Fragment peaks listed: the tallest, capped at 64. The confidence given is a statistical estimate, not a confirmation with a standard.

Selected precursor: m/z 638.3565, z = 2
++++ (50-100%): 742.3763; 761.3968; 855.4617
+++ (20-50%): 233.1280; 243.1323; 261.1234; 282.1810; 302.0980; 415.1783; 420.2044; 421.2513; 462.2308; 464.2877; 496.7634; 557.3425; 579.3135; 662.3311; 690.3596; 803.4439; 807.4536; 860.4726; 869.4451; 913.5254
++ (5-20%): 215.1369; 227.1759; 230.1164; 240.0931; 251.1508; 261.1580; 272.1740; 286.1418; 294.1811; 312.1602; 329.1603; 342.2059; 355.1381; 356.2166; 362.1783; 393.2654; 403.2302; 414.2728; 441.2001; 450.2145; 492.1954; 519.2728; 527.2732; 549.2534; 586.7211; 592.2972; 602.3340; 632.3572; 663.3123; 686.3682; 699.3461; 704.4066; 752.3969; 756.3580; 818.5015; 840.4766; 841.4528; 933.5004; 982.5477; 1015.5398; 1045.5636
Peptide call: IGLHLYDGLFK (very strong, 99%)
Calculated monoisotopic mass: 1274.7023 Da
Error: -3.0 ppm
Matched intensity: 21%
Backbone bonds with an ion: 7 of 10
Labelled peaks: 294.1811 = y2 | 464.2877 = y4 | 579.3135 = y5 | 742.3763 = y6 | 855.4617 = y7 | 496.7634 = y8++ | 421.2513 = b4 | 869.4451 = b8 | 841.4528 = a8 | 286.1418 = DGL internal

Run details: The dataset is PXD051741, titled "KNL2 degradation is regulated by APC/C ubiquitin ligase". Sample species: Arabidopsis thaliana. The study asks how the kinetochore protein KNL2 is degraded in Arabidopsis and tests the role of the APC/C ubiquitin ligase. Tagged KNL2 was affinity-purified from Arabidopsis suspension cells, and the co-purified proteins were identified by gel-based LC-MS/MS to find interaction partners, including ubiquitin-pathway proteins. Sample details: extract: IgG bead affinity purification, in-gel tryptic digest. Digested with trypsin. Data were collected on maXis.